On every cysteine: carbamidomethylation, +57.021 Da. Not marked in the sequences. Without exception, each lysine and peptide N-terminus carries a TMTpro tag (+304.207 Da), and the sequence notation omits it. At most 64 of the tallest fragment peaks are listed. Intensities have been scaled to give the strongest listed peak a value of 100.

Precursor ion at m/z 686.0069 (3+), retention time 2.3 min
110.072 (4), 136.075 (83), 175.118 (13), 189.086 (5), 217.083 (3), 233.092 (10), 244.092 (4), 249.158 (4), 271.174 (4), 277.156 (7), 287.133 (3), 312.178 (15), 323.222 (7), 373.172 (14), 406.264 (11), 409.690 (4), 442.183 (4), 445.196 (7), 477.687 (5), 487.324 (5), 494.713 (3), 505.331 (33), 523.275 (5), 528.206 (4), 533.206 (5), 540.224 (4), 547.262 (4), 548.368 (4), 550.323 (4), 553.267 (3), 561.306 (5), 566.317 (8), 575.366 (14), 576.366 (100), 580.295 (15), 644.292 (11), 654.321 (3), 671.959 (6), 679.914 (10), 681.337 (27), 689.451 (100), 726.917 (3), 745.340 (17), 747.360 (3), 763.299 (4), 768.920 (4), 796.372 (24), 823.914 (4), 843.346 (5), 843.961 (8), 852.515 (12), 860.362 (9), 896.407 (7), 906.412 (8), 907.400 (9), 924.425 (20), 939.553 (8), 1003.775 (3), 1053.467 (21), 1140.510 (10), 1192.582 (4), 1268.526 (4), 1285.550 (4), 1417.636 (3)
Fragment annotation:
  175.118 y1 +R
  312.178 y2 +H
  644.292 y5 +GQM(ox)
  745.340 y6 +T
  373.172 y6++
  860.362 y7 +D
  494.713 y8++ +Q
  406.264 b1 +T
  505.331 b2 +V
  576.366 b3 +A
  689.451 b4 +I
  852.515 b5 +Y
  939.553 b6 +S
  442.183 y3-NH3
  523.275 y4-CH4SO
  580.295 y5-CH4SO
  681.337 y6-CH4SO
  796.372 y7-CH4SO
  843.346 y7-NH3
  924.425 y8-CH4SO
  1053.467 y9-CH4SO
  487.324 b2-H2O
  548.368 a3
  189.086 int. SE-CO
  217.083 int. SE
  244.092 int. QD
  249.158 int. IY-CO
  277.156 int. IY
  287.133 int. TGQ
  110.072 H immonium
  136.075 Y immonium
Likeliest peptide: TVAIYSEQDTGQM(ox)HR
Confidence in the match: very strong
Also possible: none found
Formula: C80[13C]7H139N23[15N]2O30S
Monoisotopic mass: 2055.0016 Da
Precursor mass error: -1.3 ppm
Matched intensity: 76%
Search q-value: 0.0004
Source protein: Pyruvate carboxylase, mitochondrial (PC, P11498)
Position in protein: 63-77
Protein's organism: Homo sapiens
Precursor neutral mass: 2054.999 Da
Stretches of unproven order: G11-M13

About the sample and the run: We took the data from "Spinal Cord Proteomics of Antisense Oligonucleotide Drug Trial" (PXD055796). Organism of origin: Homo sapiens. Experimental condition: run type: fraction series; material: spinal cord tissue; extract: high-pH reversed-phase peptide fraction; fraction: 62. The sample was digested using trypsin. Fragment spectra were generated by HCD and measured on Orbitrap Astral.